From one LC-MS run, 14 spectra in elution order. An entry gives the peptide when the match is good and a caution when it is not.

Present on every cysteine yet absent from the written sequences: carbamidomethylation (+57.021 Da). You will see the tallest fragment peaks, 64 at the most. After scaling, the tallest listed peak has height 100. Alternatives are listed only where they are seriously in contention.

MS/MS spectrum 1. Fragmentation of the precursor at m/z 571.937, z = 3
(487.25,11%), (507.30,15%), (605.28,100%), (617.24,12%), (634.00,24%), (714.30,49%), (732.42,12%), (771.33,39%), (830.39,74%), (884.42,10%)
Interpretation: RLS[+79.9663]PAPQLGPSSDAHT (probable)
Protein: SUN domain-containing protein 2 (SUN2, Q9UH99)
Residues whose order the peaks leave open: R1-A5, P6-Q7, S11-T16
What each peak is: y6 617.24; y7 714.30; y8 771.33; y9 884.42; b5 605.28; b7 830.39; b5-H3PO4 507.30; b7-H3PO4 732.42

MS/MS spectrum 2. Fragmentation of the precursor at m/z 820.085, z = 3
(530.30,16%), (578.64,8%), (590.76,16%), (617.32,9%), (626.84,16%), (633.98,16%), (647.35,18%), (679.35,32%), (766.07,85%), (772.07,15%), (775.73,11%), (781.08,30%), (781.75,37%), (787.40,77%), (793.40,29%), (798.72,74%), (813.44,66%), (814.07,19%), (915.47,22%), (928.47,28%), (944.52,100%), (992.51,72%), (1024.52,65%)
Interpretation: QSQQPMKPIS[+79.9663]PVKDPVSPASQK as its M+1 isotope (probable)
Protein: TP53-binding protein 1 (TP53BP1, Q12888)
Residues whose order the peaks leave open: Q1-S10, P11-K13, P15-V16, P18-K22
What each peak is: y5 530.30; y6 617.32; y8 813.44; y9 928.47; y12++ 626.84; y18-H3PO4++ 944.52; b17-H3PO4++ 915.47; precursor-NH3+++ 814.07

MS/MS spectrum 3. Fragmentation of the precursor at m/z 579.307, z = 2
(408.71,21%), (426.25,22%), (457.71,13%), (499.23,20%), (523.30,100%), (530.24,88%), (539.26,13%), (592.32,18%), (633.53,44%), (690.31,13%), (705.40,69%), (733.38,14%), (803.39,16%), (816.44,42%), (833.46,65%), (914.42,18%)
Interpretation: ILQLS[+79.9663]PPGPR (secure)
Protein: Formin-binding protein 4 (FNBP4, Q8N3X1)
Residues whose order the peaks leave open: I1-Q3, P7-R10
What each peak is: y4 426.25; y5 523.30; y6 690.31; y7 803.39; y6-H3PO4 592.32; y7-H3PO4 705.40; y8-H3PO4 833.46; y8-NH3 914.42; y8-NH3++ 457.71

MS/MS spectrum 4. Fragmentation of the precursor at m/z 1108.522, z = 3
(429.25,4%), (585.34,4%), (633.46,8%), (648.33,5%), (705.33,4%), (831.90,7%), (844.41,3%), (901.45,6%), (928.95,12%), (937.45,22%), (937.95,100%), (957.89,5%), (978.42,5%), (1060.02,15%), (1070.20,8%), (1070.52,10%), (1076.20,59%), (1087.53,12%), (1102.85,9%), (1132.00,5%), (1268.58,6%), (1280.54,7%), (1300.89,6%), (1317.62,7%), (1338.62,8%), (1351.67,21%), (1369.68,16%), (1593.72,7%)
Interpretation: KKGDGVLDS[+79.9663]PDSGLPPSPSPSHWGLAAGGGGGER as its M+1 isotope (uncertain); or KKGDGVLDSPDS[+79.9663]GLPPSPSPSHWGLAAGGGGGER as its M+1 isotope (outside chance)
What each peak is, assuming the first: y11 901.45; y12 1087.53; y20++ 937.45; b4 429.25; b6 585.34; y12-NH3 1070.52; b14-H3PO4 1351.67; y20++ isotope 937.95

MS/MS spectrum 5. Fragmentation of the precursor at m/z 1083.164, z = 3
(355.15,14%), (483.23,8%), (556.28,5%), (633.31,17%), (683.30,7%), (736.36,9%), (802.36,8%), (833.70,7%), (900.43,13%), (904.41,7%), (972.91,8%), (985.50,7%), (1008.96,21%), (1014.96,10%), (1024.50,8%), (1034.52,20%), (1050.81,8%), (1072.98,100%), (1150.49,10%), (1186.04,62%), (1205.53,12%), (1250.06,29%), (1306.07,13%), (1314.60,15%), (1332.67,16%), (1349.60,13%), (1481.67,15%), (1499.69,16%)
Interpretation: LSFASETPLEKEPHS[+79.9663]PADQPEQQAESTLT (probable)
Protein: Zinc finger protein 106 (ZNF106, Q9H2Y7)
Residues whose order the peaks leave open: L1-T7, P8-E12, P13-D18, P20-E21, Q23-A24, E25-T29
What each peak is: b7 736.36; b12 1332.67; b18++ 1008.96; b19++ 1072.98; b21++ 1186.04; b22++ 1250.06; b24++ 1349.60; int PEQQAE 683.30

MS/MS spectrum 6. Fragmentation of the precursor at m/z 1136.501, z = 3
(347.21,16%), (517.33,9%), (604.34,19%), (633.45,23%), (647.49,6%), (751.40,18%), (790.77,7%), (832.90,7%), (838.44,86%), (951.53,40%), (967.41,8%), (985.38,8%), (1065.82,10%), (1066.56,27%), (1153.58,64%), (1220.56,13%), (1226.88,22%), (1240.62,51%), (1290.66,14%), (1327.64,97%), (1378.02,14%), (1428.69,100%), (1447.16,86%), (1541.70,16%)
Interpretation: S[+79.9663]LTDPSQESHTEAISDAETSSSDISFSGIATR as its M+1 isotope (outside chance); or SLTDPS[+79.9663]QESHTEAISDAETSSSDISFSGIATR as its M+1 isotope (outside chance); or SLTDPSQES[+79.9663]HTEAISDAETSSSDISFSGIATR as its M+1 isotope (outside chance); or SLTDPSQESHTEAIS[+79.9663]DAETSSSDISFSGIATR as its M+1 isotope (outside chance)
What each peak is, assuming the first: y3 347.21; y6 604.34; y7 751.40; y8 838.44; y9 951.53; y10 1066.56; y11 1153.58; y12 1240.62; y13 1327.64; y14 1428.69; y28-NH3++ 1447.16

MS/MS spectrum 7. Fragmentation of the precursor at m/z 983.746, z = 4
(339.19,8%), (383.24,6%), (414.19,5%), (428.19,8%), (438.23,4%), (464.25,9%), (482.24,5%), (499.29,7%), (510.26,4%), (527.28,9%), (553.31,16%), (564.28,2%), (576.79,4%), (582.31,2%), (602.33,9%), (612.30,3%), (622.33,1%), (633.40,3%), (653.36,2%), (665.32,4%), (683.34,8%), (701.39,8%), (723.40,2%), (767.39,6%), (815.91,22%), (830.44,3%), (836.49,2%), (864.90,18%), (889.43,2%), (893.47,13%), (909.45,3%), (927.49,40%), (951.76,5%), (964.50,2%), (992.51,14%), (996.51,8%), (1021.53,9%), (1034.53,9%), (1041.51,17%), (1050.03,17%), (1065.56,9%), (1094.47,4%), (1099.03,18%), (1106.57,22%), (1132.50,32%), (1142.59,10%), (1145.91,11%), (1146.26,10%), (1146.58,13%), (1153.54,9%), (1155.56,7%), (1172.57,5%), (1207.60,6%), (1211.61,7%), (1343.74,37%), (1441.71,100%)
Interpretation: TAPLPPASQTTPLQM[+15.9949]ALN[+0.9840]GKPAPPPQS[+79.9663]QSPEVEQLGR as its M+1 isotope (probable)
Protein: Nuclear pore complex protein Nup98-Nup96 (NUP98, P52948)
Residues whose order the peaks leave open: T1-T10, P12-A16, G19-A22, P23-S27, Q28-S29, E33-R37
What each peak is: y5 602.33; y6 701.39; y7 830.44; y8 927.49; y8++ 464.25; y10 1142.59; y15++ 864.90; y19++ 1041.51; y20++ 1099.03; y21++ 1155.56; b10 964.50; b11 1065.56; y9-H2O 996.51; y11-H3PO4 1211.61; y14-H3PO4++ 767.39; y15-H3PO4++ 815.91; y19-H3PO4++ 992.51; y20-H3PO4++ 1050.03; y21-H3PO4++ 1106.57

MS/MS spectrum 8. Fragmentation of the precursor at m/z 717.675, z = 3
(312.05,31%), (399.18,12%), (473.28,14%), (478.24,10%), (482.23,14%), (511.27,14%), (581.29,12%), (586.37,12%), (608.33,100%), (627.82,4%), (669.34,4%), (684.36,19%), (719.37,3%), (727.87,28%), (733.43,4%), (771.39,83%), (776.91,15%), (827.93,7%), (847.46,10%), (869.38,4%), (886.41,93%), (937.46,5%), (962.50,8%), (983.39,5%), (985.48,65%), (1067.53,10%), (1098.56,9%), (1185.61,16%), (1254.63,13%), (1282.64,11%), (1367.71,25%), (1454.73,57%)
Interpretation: PTEATVSLS[+79.9663]SLVDYPHQAR (probable); or PTEATVSLSS[+79.9663]LVDYPHQAR (outside chance)
Protein: Rho GTPase-activating protein 45 (ARHGAP45, Q92619)
Residues whose order the peaks leave open: P1-S9, H16-R19
What each peak is, assuming the first: y4 511.27; y5 608.33; y6 771.39; y7 886.41; y8 985.48; y9 1098.56; y10 1185.61; y7-NH3 869.38; y11-H3PO4 1254.63; y11-H3PO4++ 627.82; y12-H3PO4 1367.71; y12-H3PO4++ 684.36; y13-H3PO4 1454.73; y13-H3PO4++ 727.87; y15-H3PO4++ 827.93; b5-H2O 482.23; b6-H2O 581.29; b13-H3PO4 1282.64

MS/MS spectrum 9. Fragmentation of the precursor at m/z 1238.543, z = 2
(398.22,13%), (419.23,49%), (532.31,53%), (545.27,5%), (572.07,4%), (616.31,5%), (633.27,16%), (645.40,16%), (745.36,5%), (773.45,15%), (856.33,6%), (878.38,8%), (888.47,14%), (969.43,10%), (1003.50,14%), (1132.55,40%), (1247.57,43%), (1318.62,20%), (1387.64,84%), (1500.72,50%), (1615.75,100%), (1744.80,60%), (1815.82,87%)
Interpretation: SQLSFAEDIS[+79.9663]ADEDDQILSQGK (secure)
Protein: Ribosomal RNA processing protein 1 homolog B (RRP1B, Q14684)
Residues whose order the peaks leave open: S1-D8, I9-S10, S19-K22
What each peak is: y4 419.23; y5 532.31; y6 645.40; y7 773.45; y8 888.47; y9 1003.50; y10 1132.55; y11 1247.57; y12 1318.62; b8 878.38; y13-H3PO4 1387.64; y14-H3PO4 1500.72; y15-H3PO4 1615.75; y16-H3PO4 1744.80; y17-H3PO4 1815.82; b5-H2O 545.27; b6-H2O 616.31; b7-H2O 745.36

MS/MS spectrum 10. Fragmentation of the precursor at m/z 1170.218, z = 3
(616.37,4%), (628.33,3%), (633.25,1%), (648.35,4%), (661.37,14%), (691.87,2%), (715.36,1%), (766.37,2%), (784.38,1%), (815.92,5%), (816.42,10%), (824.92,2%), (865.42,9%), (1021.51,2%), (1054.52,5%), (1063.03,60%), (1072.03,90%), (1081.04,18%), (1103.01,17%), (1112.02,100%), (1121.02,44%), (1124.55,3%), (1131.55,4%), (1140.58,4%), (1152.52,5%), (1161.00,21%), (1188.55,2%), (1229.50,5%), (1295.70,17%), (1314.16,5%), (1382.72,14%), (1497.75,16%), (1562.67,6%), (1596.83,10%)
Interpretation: KEELGASS[+79.9663]PSYGPPN[+0.9840]LGFVDSPSSGTHLGGLELK (probable)
Protein: Histone-lysine N-methyltransferase 2D (KMT2D, O14686)
Residues whose order the peaks leave open: K1-A6, P9-Y11, G12-F18, P22-L28, G29-K34
What each peak is: y6 616.37; y13 1295.70; y13++ 648.35; y14 1382.72; y14++ 691.87; y15 1497.75; y16 1596.83; y23++ 1140.58; y26++ 1314.16; b6 628.33; b7 715.36; b11 1229.50; b8-H3PO4 784.38; b12-H3PO4 1188.55

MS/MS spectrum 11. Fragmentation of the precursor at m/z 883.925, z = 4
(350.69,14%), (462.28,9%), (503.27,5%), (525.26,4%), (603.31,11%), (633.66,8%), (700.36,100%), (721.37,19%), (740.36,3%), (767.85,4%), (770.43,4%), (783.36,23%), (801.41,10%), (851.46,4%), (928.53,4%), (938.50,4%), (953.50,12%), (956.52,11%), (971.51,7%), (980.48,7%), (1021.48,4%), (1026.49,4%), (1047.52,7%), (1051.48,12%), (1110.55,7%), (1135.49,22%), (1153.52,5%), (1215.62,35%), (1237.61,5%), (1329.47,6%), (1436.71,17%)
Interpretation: GAMPPAPVPAGTPAPPGPATMMPDGTLGLT[+79.9663]PPTTER as its M+1 isotope (outside chance); or GAMPPAPVPAGTPAPPGPATMMPDGT[+79.9663]LGLTPPTTER as its M+1 isotope (outside chance)
What each peak is, assuming the first: y5 603.31; y6 700.36; y6++ 350.69; y9 1051.48; y14++ 767.85; b6 525.26; b8 721.37; b12 1047.52; b14 1215.62; y9-H3PO4 953.50

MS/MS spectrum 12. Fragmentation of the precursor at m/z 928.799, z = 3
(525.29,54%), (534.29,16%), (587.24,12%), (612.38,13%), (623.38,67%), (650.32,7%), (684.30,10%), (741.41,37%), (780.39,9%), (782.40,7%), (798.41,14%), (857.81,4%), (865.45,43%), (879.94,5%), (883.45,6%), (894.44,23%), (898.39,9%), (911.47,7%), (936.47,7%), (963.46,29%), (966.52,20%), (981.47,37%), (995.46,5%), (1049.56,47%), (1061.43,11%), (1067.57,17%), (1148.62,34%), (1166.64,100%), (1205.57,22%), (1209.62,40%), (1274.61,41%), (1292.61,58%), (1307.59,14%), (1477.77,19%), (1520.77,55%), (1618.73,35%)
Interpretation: LAALKDEPQTVPDVPSFGES[+79.9663]PPLSPI (favoured); or LAALKDEPQTVPDVPS[+79.9663]FGESPPLSPI (outside chance)
Protein: Transcription factor JunD (JUND, P17535)
What each peak is, assuming the first: y6 623.38; y12 1307.59; y15 1618.73; b6 612.38; b7 741.41; b9 966.52; b10 1067.57; b10++ 534.29; b11 1166.64; b14 1477.77; y12-H3PO4 1209.62; y15-H3PO4 1520.77; b10-H2O 1049.56; b10-H2O++ 525.29; b11-H2O 1148.62

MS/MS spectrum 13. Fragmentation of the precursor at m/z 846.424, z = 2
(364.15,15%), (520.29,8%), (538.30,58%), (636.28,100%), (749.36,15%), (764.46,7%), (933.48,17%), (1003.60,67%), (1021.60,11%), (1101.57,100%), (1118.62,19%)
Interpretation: NLTFDPAALLPGAS[+79.9663]PK (probable)
Protein: CapZ-interacting protein (RCSD1, Q6JBY9)
Residues whose order the peaks leave open: N1-D5, P6-A7, A8-L9, P11-K16
What each peak is: y6 636.28; y7 749.36; y9 933.48; y11 1101.57; y6-H3PO4 538.30; y8-H3PO4 764.46; y11-H3PO4 1003.60; y12-H3PO4 1118.62; int TFD 364.15

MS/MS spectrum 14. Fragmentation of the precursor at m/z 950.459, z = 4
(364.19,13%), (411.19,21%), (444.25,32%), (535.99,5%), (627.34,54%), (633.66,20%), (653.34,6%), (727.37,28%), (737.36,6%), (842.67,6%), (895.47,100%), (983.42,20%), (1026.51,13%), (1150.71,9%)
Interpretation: APPLPDS[+79.9663]PQPLASSPGPWGLEALAGGDLMPAPADPTAR as its M+1 isotope (uncertain); or APPLPDSPQPLASS[+79.9663]PGPWGLEALAGGDLMPAPADPTAR as its M+1 isotope (outside chance)
What each peak is, assuming the first: y4 444.25; y7 727.37; y7++ 364.19; y9 895.47; y10 1026.51; b9 983.42

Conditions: Sample from Homo sapiens. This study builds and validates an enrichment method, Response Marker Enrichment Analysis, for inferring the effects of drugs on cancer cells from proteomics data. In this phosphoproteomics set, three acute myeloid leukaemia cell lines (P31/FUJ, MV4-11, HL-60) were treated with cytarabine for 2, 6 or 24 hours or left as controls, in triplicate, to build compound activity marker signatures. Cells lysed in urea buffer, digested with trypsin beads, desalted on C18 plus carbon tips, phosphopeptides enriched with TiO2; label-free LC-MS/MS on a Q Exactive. Conditions of this sample: strain: MV4-11; material: acute myeloid leukaemia cell line cells; health: acute myeloid leukaemia; extract: phosphopeptide enrichment (TiO2). Protein digestion was performed with trypsin. What were the spectra measured on? Q Exactive.